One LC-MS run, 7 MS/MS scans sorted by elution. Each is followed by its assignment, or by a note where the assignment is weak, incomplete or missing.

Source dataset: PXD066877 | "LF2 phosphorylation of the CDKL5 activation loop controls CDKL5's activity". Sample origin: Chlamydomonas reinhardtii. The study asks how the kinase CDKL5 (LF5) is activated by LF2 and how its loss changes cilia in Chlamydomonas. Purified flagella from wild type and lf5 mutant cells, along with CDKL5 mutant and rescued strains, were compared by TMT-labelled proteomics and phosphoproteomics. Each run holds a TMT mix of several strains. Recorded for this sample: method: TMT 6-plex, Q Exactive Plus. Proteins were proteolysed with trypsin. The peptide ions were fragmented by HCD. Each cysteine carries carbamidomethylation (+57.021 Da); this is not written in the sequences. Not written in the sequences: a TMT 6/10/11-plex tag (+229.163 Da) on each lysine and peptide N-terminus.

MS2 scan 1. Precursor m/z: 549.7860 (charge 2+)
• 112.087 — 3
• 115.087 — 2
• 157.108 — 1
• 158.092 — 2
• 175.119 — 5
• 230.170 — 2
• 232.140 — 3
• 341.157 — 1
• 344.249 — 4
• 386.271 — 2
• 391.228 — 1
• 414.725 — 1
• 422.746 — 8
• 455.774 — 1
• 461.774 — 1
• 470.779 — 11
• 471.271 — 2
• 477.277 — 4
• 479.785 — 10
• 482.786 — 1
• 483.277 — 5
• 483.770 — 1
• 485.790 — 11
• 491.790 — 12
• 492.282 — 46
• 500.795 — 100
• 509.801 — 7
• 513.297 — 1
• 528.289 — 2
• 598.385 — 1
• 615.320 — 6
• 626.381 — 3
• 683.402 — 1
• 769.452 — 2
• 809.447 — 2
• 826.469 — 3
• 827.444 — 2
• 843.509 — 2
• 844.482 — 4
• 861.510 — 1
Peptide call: RSGLGS[Phospho]GR (prob. 99%)
Calculated monoisotopic mass: 1097.5546 Da | Mass error: +2.6 ppm | Source protein: Uncharacterized protein (CHLRE_12g531800v5, A8IVW2) | Organism: Chlamydomonas reinhardtii | Measured neutral mass: 1097.557 Da
Labelled peaks: 112.087 is R-NH3 immonium; 157.108 is y1-H2O; 158.092 is y1-NH3; 175.119 is y1; 230.170 is cleaved tag; 232.140 is y2; 386.271 is b1; 471.271 is y5-H3PO4; 500.795 is precursor-H3PO4++; 513.297 is b3-NH3; 528.289 is y6-H3PO4; 615.320 is y7-H3PO4; 626.381 is b4-NH3; 683.402 is b5-NH3; 769.452 is b6-H3PO4; 826.469 is b7-H3PO4

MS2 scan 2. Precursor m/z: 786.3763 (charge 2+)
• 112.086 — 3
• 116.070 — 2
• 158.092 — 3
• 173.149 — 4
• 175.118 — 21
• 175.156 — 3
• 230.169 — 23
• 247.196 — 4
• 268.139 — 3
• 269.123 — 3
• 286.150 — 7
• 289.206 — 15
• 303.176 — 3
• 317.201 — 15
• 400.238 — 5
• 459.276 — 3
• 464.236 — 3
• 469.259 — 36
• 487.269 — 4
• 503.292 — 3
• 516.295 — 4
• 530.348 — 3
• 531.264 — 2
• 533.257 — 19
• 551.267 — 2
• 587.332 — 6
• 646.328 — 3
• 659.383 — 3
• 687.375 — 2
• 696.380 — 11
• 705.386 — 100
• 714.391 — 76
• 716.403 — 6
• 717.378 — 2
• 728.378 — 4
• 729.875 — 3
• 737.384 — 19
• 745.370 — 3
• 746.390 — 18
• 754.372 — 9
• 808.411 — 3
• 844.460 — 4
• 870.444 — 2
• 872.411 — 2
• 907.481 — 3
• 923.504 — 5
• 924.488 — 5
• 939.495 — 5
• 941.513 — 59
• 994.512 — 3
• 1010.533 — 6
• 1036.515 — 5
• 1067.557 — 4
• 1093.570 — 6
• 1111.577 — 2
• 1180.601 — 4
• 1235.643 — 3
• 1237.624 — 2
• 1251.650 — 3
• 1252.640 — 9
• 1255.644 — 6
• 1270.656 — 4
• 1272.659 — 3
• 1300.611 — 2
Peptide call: SM[Oxidation]S[Phospho]PGAGGVSLQR (prob. 99%)
Calculated monoisotopic mass: 1570.7377 Da | Mass error: +0.2 ppm | Source protein: Flagellar associated protein (CHLRE_03g144887v5, A0A2K3DV63) | Organism: Chlamydomonas reinhardtii | Measured neutral mass: 1570.738 Da
Labelled peaks: 112.086 is R-NH3 immonium; 158.092 is y1-NH3; 175.118 is y1; 230.169 is cleaved tag; 286.150 is y2-NH3; 289.206 is a1; 303.176 is y2; 317.201 is b1; 400.238 is b2-CH4SO; 464.236 is b2; 503.292 is y4; 533.257 is b3-H3PO4; 659.383 is y6; 716.403 is y7; 737.384 is precursor-H3PO4++; 754.372 is precursor-CH4SO++; 844.460 is y9; 872.411 is b8-H3PO4; 923.504 is y10-H2O; 924.488 is y10-NH3; 941.513 is y10; 1010.533 is y11-H3PO4

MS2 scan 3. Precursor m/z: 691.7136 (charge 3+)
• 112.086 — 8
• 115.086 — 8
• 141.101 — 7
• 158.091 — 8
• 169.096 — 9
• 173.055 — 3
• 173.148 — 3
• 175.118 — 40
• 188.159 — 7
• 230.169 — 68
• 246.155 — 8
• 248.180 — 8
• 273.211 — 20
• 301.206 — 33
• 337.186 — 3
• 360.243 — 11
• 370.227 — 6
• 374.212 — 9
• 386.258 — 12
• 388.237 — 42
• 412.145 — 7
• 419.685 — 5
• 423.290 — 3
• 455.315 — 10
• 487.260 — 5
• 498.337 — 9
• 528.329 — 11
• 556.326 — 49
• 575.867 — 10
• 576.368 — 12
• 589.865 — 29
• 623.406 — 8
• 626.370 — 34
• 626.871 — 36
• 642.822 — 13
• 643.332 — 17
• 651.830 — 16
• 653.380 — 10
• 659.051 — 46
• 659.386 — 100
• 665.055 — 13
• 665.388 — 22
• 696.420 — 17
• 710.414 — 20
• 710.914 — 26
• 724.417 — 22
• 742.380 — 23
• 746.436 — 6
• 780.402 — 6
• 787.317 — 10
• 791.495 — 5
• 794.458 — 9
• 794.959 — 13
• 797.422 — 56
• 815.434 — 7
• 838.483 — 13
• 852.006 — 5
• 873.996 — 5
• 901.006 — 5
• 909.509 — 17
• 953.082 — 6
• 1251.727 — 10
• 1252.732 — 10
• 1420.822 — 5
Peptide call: ASPAPAPKPGS[Phospho]ISGAAR (prob. 55%) / ASPAPAPKPGSIS[Phospho]GAAR (prob. 45%)
These differ only in where the modification sits.
Source protein: Uncharacterized protein (CHLRE_03g156700v5, A0A2K3DW27) | Organism: Chlamydomonas reinhardtii | Measured neutral mass: 2072.119 Da
Labelled peaks, assuming the first: 112.086 is R-NH3 immonium; 141.101 is int(PA-CO); 158.091 is y1-NH3; 169.096 is int(PA); 175.118 is y1; 230.169 is cleaved tag; 246.155 is y2; 273.211 is a1; 301.206 is b1; 337.186 is int(PAPA); 360.243 is a2; 370.227 is b2-H2O; 374.212 is y4; 388.237 is b2; 455.315 is int(PK); 528.329 is a4; 556.326 is b4; 589.865 is b8++; 623.406 is int(PAPK); 626.370 is y11-H3PO4++; 626.871 is y11-H3PO4++ isotope; 653.380 is b5; 659.051 is precursor-H3PO4+++; 659.386 is precursor-H3PO4+++ isotope; 696.420 is a6; 710.414 is y13-H3PO4++; 710.914 is y13-H3PO4++ isotope; 724.417 is b6; 791.495 is int(PAPAPK); 794.458 is y15-H3PO4++; 794.959 is y15-H3PO4++ isotope; 797.422 is y9-H3PO4; 1251.727 is y11-H3PO4; 1252.732 is y11-H3PO4 isotope

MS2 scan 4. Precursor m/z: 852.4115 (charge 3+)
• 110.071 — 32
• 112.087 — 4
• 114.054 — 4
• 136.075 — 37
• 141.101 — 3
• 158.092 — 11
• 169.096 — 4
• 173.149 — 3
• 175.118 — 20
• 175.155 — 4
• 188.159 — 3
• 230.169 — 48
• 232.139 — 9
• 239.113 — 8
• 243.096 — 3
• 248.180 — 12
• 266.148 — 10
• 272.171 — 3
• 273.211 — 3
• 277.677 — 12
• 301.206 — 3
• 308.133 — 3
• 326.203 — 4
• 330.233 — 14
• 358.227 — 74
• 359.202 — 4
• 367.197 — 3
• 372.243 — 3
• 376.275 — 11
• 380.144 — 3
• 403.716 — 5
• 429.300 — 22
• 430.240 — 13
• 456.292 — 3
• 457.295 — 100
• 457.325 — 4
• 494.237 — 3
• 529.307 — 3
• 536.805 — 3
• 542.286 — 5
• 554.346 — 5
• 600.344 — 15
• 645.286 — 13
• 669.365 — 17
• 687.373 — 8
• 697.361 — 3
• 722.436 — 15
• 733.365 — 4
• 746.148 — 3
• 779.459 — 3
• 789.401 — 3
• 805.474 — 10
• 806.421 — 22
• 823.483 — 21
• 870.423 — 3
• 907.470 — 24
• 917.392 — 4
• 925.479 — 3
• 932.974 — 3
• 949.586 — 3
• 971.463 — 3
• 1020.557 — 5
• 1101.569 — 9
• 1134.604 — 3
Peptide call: QVPPATYDGTNITHS[Phospho]AVATM[Oxidation]R (prob. 90%) / QVPPATYDGTNIT[Phospho]HSAVATM[Oxidation]R (prob. 5%)
These differ only in where the modification sits.
Calculated monoisotopic mass: 2554.2090 Da | Mass error: +1.4 ppm | Source protein: Uncharacterized protein (CHLRE_08g372350v5, A8JEU9) | Organism: Chlamydomonas reinhardtii | Measured neutral mass: 2554.213 Da
Labelled peaks, assuming the first: 110.071 is H immonium; 112.087 is R-NH3 immonium; 136.075 is Y immonium; 141.101 is int(PA-CO); 158.092 is y1-NH3; 169.096 is int(PA); 175.118 is y1; 230.169 is cleaved tag; 239.113 is int(TH); 266.148 is int(PPA); 330.233 is a1; 358.227 is b1; 359.202 is y3-CH4SO; 367.197 is int(PPAT); 380.144 is int(TYD); 429.300 is a2; 430.240 is y4-CH4SO; 457.295 is b2; 494.237 is y4; 529.307 is y5-CH4SO; 554.346 is b3; 600.344 is y6-CH4SO; 645.286 is int(PPATYD); 722.436 is b5; 733.365 is y7-H3PO4; 805.474 is b6-H2O; 823.483 is b6; 870.423 is y8-H3PO4; 917.392 is y16++; 932.974 is b16-H3PO4++; 971.463 is y9-H3PO4; 1101.569 is b8

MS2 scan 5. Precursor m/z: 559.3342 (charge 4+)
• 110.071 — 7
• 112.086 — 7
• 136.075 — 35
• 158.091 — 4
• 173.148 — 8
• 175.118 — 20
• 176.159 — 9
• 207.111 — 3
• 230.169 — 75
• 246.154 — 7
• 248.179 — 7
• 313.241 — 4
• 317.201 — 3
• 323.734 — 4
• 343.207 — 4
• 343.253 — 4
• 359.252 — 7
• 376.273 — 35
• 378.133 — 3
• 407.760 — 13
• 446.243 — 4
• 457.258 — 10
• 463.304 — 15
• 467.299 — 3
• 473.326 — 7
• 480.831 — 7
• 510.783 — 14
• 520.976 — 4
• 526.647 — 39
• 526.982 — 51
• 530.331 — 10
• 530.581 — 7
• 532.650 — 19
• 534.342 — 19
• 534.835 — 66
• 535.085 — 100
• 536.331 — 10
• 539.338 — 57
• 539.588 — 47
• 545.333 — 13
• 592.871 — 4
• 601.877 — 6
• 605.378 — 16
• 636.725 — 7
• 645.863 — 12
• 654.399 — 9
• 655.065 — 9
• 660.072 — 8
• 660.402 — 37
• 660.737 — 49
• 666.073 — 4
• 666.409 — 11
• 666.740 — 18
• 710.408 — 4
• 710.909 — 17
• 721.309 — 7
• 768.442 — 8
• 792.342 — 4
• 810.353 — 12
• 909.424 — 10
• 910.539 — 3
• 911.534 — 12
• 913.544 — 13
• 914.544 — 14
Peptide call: SKAS[Phospho]FSQNLKK (prob. 75%) / S[Phospho]KASFSQNLKK (prob. 10%)
These differ only in where the modification sits.
Source protein: Ion transport domain-containing protein (CHLRE_10g434600v5, A0A2K3DA34) | Organism: Chlamydomonas reinhardtii | Measured neutral mass: 2233.308 Da
Labelled peaks, assuming the first: 230.169 is cleaved tag; 317.201 is b1; 359.252 is y1-NH3; 376.273 is y1; 407.760 is b4-H3PO4++; 480.831 is y4++; 534.835 is precursor-H3PO4++++; 535.085 is precursor-H3PO4++++ isotope; 645.863 is b8-H3PO4++

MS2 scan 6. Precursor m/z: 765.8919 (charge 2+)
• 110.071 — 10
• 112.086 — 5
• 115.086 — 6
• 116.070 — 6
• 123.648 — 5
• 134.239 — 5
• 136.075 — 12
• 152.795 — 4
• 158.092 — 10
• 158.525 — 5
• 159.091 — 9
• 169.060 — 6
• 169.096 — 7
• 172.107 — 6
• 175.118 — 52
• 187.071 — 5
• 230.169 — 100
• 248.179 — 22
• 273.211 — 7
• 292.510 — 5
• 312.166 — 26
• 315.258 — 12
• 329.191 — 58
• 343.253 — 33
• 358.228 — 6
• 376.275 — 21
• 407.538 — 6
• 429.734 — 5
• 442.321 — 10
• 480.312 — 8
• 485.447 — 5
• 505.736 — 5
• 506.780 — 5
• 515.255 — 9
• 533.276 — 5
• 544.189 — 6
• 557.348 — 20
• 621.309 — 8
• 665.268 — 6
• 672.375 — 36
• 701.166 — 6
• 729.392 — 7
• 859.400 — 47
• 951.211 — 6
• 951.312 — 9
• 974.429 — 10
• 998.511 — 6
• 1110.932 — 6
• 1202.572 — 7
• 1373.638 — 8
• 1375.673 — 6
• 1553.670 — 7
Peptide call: LVDDGWTGEPGR (prob. 99%)
Calculated monoisotopic mass: 1529.7677 Da | Mass error: +1.0 ppm | Source protein: Flagellar associated protein (CHLRE_03g171900v5, A0A2K3DX53) | Organism: Chlamydomonas reinhardtii | Measured neutral mass: 1529.769 Da
Labelled peaks: 112.086 is R-NH3 immonium; 158.092 is y1-NH3; 159.091 is W immonium; 169.060 is int(GE-H2O); 175.118 is y1; 187.071 is int(GE); 230.169 is cleaved tag; 312.166 is y3-NH3; 315.258 is a1; 329.191 is y3; 343.253 is b1; 442.321 is b2; 515.255 is y5; 557.348 is b3; 672.375 is b4; 729.392 is b5; 859.400 is y8; 974.429 is y9; 998.511 is b7-H2O

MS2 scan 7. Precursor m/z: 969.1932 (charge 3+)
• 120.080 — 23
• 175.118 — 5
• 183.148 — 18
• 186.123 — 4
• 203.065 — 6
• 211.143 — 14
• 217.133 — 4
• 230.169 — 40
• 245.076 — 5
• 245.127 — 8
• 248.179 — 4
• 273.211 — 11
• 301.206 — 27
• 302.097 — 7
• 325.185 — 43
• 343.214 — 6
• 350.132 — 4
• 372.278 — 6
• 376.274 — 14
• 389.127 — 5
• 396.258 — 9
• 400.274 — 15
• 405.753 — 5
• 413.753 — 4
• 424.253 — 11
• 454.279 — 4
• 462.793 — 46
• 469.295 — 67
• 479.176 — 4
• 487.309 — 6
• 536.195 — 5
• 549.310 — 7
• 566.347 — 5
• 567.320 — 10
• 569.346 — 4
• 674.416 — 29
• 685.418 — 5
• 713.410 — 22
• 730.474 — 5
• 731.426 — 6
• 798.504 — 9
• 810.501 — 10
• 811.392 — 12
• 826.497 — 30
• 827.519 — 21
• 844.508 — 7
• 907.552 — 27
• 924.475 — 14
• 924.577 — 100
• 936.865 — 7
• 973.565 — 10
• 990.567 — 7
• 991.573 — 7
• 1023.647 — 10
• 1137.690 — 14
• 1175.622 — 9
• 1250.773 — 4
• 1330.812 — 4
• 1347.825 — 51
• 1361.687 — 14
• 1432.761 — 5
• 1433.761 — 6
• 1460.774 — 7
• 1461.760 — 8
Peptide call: AVS[Phospho]PFIFSDEGVPINVPPPTRK (prob. 99%)
Calculated monoisotopic mass: 2904.5556 Da | Mass error: +0.7 ppm | Source protein: Uncharacterized protein (CHLRE_15g639100v5, A0A2K3CWR1) | Organism: Chlamydomonas reinhardtii | Measured neutral mass: 2904.558 Da
Labelled peaks: 120.080 is F immonium; 183.148 is int(PI-CO); 203.065 is int(SD); 211.143 is int(PI); 217.133 is int(PF-CO); 230.169 is cleaved tag; 245.076 is int(DE); 245.127 is int(PF); 273.211 is a1; 301.206 is b1; 302.097 is int(DEG); 325.185 is int(PIN); 350.132 is int(FSD); 372.278 is a2; 376.274 is y1; 389.127 is int(SDEG); 400.274 is b2; 405.753 is y5-NH3++; 424.253 is int(VPIN); 454.279 is y6-NH3++; 462.793 is y6++; 469.295 is b3-H3PO4; 479.176 is int(FSDE); 549.310 is int(PPPTR); 566.347 is b4-H3PO4; 569.346 is y8++; 674.416 is y10++; 713.410 is b5-H3PO4; 730.474 is y4; 810.501 is y5-NH3; 811.392 is b5; 826.497 is b6-H3PO4; 827.519 is y5; 907.552 is y6-NH3; 924.475 is b6; 924.577 is y6; 973.565 is b7-H3PO4; 1023.647 is y7; 1137.690 is y8; 1175.622 is b9-H3PO4; 1250.773 is y9; 1347.825 is y10; 1361.687 is b11-H3PO4